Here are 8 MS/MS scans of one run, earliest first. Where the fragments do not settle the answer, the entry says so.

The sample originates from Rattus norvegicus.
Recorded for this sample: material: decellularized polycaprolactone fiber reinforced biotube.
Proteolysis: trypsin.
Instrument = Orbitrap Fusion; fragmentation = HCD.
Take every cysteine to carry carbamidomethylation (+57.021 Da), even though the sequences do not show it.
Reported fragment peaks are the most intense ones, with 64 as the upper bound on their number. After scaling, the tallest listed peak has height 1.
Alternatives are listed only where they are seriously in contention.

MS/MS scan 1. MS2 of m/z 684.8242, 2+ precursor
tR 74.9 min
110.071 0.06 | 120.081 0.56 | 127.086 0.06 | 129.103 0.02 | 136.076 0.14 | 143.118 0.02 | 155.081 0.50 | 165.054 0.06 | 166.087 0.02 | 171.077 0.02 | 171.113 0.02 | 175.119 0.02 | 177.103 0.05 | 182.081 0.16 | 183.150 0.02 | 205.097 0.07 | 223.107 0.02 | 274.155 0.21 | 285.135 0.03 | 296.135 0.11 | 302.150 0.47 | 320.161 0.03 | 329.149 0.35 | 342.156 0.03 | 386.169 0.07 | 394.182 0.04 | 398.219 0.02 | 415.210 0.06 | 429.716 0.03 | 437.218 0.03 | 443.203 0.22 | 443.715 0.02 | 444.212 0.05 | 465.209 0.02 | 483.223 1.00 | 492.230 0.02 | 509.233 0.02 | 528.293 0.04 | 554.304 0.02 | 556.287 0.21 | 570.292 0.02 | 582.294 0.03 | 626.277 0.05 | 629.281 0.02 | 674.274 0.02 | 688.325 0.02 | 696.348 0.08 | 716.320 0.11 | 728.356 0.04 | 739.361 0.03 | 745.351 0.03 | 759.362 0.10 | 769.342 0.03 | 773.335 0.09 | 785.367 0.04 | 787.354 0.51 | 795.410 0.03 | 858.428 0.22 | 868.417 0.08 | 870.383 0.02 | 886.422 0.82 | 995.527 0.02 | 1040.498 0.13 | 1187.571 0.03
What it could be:
#1 TGHFICAVPGFY	high
Peak labels: 110.07 [Imm-H], 120.08 [Imm-F], 127.09 [PG-CO internal], 136.08 [Imm-Y], 143.12 [AV-CO internal], 155.08 [PG internal], 171.11 [AV internal], 177.10 [GF-CO internal], 182.08 [y1], 205.10 [GF internal], 285.14 [HF internal], 296.14 [b3], 302.15 [PGF internal], 329.15 [y2], 342.16 [GHF internal], 386.17 [y3], 394.18 [b7^2+], 398.22 [HFI internal], 415.21 [a4], 443.20 [b4], 443.72 [b8^2+], 483.22 [y4], 492.23 [FICA internal], 528.29 [a5], 556.29 [b5], 582.29 [y5], 688.33 [a6], 716.32 [b6], 759.36 [a7], 769.34 [b7-H2O], 787.35 [b7], 858.43 [a8], 868.42 [b8-H2O], 886.42 [b8], 1040.50 [b10], 1187.57 [b11]

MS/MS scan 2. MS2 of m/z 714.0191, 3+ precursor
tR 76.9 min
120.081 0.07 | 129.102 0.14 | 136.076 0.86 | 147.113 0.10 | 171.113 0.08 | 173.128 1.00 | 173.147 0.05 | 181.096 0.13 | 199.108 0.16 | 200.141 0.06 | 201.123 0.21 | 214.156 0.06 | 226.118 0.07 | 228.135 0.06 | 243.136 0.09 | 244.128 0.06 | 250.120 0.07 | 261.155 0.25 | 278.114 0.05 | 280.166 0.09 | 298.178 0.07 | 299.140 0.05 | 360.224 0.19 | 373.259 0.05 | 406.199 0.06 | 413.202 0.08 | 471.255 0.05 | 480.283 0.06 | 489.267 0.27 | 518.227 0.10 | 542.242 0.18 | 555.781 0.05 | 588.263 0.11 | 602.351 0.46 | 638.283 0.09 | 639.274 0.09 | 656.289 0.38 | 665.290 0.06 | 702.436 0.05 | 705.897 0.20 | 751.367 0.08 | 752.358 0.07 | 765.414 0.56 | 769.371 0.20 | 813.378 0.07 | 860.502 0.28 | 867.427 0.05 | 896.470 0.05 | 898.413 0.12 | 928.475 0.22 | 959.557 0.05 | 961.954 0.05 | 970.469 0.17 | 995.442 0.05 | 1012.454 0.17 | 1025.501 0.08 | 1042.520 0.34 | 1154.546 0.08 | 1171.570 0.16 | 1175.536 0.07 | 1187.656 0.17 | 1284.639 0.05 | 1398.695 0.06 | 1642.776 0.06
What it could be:
#1 SIPTVN(deam)ENLENYYLEVNK	medium
#2 SIPTVNEN(deam)LENYYLEVNK	very low
The fragments leave the site open.
Peak labels, taking the likeliest candidate: 129.10 [y1-H2O], 136.08 [Imm-Y], 147.11 [y1], 171.11 [PT-CO internal], 173.13 [a2], 181.10 [PT-H2O internal], 199.11 [PT internal], 200.14 [NL-CO internal], 201.12 [b2], 228.14 [NL internal], 243.14 [LE internal], 244.13 [y2-NH3], 250.12 [NY-CO internal], 261.16 [y2], 278.11 [NY internal], 280.17 [b3-H2O], 298.18 [b3], 360.22 [y3], 406.20 [YLE internal], 413.20 [PTVN(deam) internal], 471.26 [y4-H2O], 480.28 [b5-H2O], 489.27 [y4], 542.24 [PTVN(deam)E internal], 602.35 [y5], 656.29 [PTVN(deam)EN internal], 765.41 [y6], 813.38 [y13-NH3^2+], 928.48 [y7], 961.95 [y16-NH3^2+], 970.47 [y16^2+], 1025.50 [y8-NH3], 1042.52 [y8], 1154.55 [y9-NH3], 1171.57 [y9], 1284.64 [y10], 1398.70 [y11], 1642.78 [y13]

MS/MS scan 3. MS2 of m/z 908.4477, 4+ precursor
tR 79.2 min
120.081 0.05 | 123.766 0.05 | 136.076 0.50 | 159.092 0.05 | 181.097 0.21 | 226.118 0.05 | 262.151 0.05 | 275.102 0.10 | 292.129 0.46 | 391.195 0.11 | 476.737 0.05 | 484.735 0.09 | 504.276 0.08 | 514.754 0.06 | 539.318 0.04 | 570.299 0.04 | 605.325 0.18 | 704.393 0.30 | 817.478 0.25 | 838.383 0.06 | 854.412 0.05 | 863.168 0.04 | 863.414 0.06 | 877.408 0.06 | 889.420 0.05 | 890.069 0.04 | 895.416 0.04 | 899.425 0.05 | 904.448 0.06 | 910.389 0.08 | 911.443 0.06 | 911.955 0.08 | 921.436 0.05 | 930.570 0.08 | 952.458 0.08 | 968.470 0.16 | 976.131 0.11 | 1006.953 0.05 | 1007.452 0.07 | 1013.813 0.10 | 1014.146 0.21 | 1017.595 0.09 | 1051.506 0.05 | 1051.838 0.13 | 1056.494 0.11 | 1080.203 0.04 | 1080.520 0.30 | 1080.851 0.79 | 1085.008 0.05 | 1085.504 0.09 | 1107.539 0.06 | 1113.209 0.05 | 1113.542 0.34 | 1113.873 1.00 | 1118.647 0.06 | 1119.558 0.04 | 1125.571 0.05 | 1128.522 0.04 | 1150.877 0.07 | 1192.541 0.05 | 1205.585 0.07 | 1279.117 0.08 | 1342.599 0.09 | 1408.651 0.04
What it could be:
#1 IPQVTPADSGEYVCHVSN(deam)GVGSQETSLIVTIESR	medium
Peak labels: 136.08 [Imm-Y], 262.15 [y2], 391.20 [y3], 504.28 [y4], 539.32 [b5], 605.33 [y5], 704.39 [y6], 817.48 [y7], 877.41 [b16^2+], 930.57 [y8], 1006.95 [b19^2+], 1007.45 [b19^2+ 13C], 1017.60 [y9], 1056.49 [b20^2+], 1085.01 [b21^2+], 1085.50 [b21^2+ 13C], 1118.65 [y10], 1128.52 [b22^2+], 1192.54 [b23^2+], 1342.60 [b26-NH3^2+]

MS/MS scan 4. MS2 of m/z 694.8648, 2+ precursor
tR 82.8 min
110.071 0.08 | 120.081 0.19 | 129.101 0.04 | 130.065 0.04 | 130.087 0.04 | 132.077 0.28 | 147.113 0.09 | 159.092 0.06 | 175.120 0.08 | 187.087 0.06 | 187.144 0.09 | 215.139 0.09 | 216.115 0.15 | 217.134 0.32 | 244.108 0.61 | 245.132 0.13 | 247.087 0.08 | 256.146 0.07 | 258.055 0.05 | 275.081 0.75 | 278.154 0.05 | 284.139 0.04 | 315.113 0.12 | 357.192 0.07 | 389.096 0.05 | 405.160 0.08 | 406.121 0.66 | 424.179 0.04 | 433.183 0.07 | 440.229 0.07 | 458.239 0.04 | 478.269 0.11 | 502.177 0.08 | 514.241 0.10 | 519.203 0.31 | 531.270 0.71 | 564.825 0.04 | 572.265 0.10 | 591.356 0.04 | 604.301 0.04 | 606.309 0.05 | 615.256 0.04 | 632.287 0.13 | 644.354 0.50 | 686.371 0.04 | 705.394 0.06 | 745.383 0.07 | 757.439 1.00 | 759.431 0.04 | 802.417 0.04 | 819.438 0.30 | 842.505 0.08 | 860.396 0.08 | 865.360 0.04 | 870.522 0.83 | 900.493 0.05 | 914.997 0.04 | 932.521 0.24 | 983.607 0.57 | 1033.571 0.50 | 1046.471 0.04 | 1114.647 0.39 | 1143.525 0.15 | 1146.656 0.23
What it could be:
#1 NCMLILLPVCR	high
Peak labels: 175.12 [y1], 245.13 [ML internal], 247.09 [a2], 258.06 [b2-NH3], 275.08 [b2], 389.10 [b3-NH3], 405.16 [CML internal], 406.12 [b3], 502.18 [b4-NH3], 514.24 [y4-NH3], 519.20 [b4], 531.27 [y4], 615.26 [b5-NH3], 632.29 [b5], 644.35 [y5], 757.44 [y6], 870.52 [y7], 983.61 [y8], 1114.65 [y9]

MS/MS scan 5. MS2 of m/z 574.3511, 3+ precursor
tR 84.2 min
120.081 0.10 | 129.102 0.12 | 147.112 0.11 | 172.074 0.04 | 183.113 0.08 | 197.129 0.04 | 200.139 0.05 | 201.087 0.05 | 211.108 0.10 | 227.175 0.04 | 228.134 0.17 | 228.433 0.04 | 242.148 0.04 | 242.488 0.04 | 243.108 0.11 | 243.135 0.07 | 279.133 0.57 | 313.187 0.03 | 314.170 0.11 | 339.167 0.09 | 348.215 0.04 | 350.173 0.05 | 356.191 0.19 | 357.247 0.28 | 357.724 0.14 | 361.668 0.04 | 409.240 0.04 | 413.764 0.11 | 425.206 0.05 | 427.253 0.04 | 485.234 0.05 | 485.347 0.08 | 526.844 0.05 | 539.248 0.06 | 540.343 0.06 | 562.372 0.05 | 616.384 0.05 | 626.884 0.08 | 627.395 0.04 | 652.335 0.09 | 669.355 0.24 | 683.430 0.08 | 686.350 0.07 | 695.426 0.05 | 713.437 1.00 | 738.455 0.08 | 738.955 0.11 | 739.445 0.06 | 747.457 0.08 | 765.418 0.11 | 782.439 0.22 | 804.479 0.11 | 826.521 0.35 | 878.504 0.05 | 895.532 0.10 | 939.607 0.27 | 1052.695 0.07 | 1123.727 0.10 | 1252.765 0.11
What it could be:
#1 INQLEALLLPMKPLK	high
Peak labels: 129.10 [y1-H2O], 147.11 [y1], 200.14 [a2], 201.09 [EA internal], 211.11 [b2-NH3], 227.18 [LL internal], 228.13 [b2], 242.15 [QL internal], 243.11 [NQ internal], 243.14 [LE internal], 314.17 [LEA internal], 339.17 [b3-NH3], 356.19 [b3], 357.25 [y3], 413.76 [y7^2+], 427.25 [LEAL internal], 485.23 [NQLE internal], 485.35 [y4], 526.84 [y9^2+], 562.37 [y10^2+], 616.38 [y5], 626.88 [y11^2+], 652.34 [b6-NH3], 669.36 [b6], 683.43 [y12^2+], 713.44 [y6], 738.46 [y13-H2O^2+], 738.96 [y13-H2O^2+ 13C], 747.46 [y13^2+], 765.42 [b7-NH3], 782.44 [b7], 804.48 [y14^2+], 826.52 [y7], 878.50 [b8-NH3], 895.53 [b8], 939.61 [y8], 1052.70 [y9], 1123.73 [y10], 1252.77 [y11]

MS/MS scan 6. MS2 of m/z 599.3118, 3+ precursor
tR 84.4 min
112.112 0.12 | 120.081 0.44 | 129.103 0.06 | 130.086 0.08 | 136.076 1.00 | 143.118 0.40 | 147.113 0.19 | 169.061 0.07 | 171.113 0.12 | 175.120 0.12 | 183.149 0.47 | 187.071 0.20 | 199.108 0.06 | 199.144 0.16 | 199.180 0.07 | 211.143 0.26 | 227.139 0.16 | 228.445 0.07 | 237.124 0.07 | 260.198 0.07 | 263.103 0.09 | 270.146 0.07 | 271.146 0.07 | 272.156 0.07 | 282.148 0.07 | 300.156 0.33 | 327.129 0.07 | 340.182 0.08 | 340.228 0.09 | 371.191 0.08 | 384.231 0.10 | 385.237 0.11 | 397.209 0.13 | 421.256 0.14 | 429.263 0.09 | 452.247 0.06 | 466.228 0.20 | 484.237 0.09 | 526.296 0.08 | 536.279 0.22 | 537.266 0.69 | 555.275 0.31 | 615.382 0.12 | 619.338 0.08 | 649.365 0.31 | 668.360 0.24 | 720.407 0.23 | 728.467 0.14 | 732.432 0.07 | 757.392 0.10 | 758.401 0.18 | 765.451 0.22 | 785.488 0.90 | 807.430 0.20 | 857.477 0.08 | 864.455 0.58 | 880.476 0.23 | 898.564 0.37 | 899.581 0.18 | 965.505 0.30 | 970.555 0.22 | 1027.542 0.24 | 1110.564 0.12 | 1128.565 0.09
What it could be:
#1 (+26)-ALEGSALYTGSALDFVR	fairly high
Peak labels: 120.08 [Imm-F], 136.08 [Imm-Y], 169.06 [EG-H2O internal], 175.12 [y1], 183.15 [a2], 187.07 [EG internal], 211.14 [b2], 263.10 [DF internal], 300.16 [LEG internal], 340.18 [b3], 397.21 [b4], 421.26 [y3], 466.23 [b5-H2O], 484.24 [b5], 536.28 [y4], 537.27 [b6-H2O], 555.28 [b6], 649.37 [y5], 668.36 [b7], 720.41 [y6], 807.43 [y7], 864.46 [y8], 965.51 [y9], 1110.56 [y10-H2O], 1128.57 [y10]

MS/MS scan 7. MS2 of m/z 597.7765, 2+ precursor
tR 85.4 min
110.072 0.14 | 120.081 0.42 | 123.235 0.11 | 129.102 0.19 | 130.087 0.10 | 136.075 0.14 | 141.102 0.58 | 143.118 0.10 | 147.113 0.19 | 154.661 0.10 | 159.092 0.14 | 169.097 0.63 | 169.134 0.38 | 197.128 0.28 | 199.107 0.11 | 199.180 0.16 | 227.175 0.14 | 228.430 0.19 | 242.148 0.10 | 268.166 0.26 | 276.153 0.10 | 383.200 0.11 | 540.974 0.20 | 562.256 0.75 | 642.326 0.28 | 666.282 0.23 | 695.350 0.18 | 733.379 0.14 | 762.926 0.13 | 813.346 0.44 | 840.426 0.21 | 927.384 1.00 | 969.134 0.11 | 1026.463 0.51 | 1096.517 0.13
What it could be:
#1 APVNFCTEEK	high
Peak labels: 120.08 [Imm-F], 129.10 [y1-H2O], 130.09 [y1-NH3], 141.10 [a2], 147.11 [y1], 169.10 [b2], 169.13 [PV-CO internal], 197.13 [PV internal], 268.17 [b3], 276.15 [y2], 562.26 [y9^2+], 666.28 [y5], 813.35 [y6], 927.38 [y7], 1026.46 [y8]

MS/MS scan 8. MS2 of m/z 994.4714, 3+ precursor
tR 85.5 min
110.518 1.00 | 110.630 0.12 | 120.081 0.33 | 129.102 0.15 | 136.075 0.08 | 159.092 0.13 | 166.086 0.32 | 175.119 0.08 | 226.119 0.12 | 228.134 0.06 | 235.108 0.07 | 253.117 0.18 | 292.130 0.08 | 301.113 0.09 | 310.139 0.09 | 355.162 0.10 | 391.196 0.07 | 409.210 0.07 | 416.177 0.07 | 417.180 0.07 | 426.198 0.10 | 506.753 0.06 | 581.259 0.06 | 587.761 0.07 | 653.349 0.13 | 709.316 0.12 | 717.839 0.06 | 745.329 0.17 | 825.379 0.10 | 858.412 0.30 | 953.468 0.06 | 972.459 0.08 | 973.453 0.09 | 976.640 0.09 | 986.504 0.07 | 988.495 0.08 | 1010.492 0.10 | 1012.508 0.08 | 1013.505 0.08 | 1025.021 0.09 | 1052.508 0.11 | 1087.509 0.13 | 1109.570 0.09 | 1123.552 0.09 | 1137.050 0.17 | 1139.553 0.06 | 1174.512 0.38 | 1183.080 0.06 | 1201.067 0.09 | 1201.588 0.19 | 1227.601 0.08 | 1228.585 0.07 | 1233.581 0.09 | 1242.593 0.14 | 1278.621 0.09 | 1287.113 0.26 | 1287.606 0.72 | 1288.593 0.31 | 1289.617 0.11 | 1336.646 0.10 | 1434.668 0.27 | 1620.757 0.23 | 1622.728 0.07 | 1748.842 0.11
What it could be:
#1 NRDDMLLNSDIFWKPQEAVQGDVGSF	high
Peak labels: 120.08 [Imm-F], 159.09 [Imm-W], 166.09 [y1], 226.12 [PQ internal], 228.13 [LN internal], 235.11 [y2-H2O], 253.12 [y2], 292.13 [y3-H2O], 301.11 [QGD internal], 310.14 [y3], 355.16 [PQE internal], 391.20 [y4-H2O], 409.21 [y4], 426.20 [PQEA internal], 581.26 [y6], 587.76 [b10^2+], 709.32 [y7], 717.84 [b12^2+], 745.33 [b6], 858.41 [b7], 953.47 [y17-NH3^2+], 972.46 [b8], 1087.51 [b18^2+], 1137.05 [b19^2+], 1174.51 [b10], 1201.07 [b20^2+], 1233.58 [y12], 1287.11 [b22^2+], 1287.61 [b11], 1289.62 [y23-H2O^2+], 1336.65 [b23^2+], 1434.67 [b12], 1620.76 [b13], 1748.84 [b14]